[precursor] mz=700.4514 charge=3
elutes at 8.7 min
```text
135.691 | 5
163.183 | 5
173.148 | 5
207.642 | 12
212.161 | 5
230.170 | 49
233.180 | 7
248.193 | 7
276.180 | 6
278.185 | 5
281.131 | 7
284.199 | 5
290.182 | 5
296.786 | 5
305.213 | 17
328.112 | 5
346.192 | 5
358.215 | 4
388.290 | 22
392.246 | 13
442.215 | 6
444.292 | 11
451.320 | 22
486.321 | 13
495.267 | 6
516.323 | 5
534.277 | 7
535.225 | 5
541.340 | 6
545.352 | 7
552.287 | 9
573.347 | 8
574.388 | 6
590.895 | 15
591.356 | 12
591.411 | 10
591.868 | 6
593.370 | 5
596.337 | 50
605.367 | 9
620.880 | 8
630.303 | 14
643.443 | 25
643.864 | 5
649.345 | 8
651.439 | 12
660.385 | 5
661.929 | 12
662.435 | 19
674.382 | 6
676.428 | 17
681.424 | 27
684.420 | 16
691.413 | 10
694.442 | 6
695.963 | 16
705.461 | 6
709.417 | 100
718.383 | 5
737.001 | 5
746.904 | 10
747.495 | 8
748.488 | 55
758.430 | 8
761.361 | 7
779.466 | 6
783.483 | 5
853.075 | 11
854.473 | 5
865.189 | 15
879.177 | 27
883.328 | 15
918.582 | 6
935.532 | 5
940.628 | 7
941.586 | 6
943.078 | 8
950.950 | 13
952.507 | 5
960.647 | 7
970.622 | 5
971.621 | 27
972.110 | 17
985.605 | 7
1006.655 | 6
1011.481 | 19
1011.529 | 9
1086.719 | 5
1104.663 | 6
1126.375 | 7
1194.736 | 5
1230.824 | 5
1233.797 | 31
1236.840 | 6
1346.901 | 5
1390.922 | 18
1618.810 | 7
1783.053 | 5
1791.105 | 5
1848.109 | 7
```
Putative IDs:
* [TMTpro]-SGFIPLK[TMTpro]PTVK[TMTpro] 99%
Mods: a TMTpro tag on the N-terminus, a TMTpro tag on K7 and a TMTpro tag on K11
Precursor mass error: -0.6 ppm
Explained intensity: 35%
Bond coverage: 7 of 10
Measured neutral mass: 2098.332 Da
Specificity: one end was not made by the enzyme
Residues whose order the peaks leave open: G2-F3, P5-L6, T9-V10
Assignments:
451.320	y(1)
651.439	y(3)
748.488	y(4)
590.895	y(5)²⁺
1390.922	y(7)
695.963	y(7)²⁺
392.246	b(1)
596.337	b(3)
709.417	b(4)
676.428	b(7)²⁺
691.413	b(4)-H2O
681.424	a(4)
694.442	p-H2O³⁺
643.443	int PLK[TMTpro]
305.213	tag ion

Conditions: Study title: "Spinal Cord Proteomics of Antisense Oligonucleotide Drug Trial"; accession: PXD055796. Taxon: Homo sapiens. Sample conditions: run type: fraction series; material: spinal cord tissue; extract: high-pH reversed-phase peptide fraction; fraction: 58. Digested with trypsin. Note that the data were acquired on Orbitrap Astral with HCD fragmentation.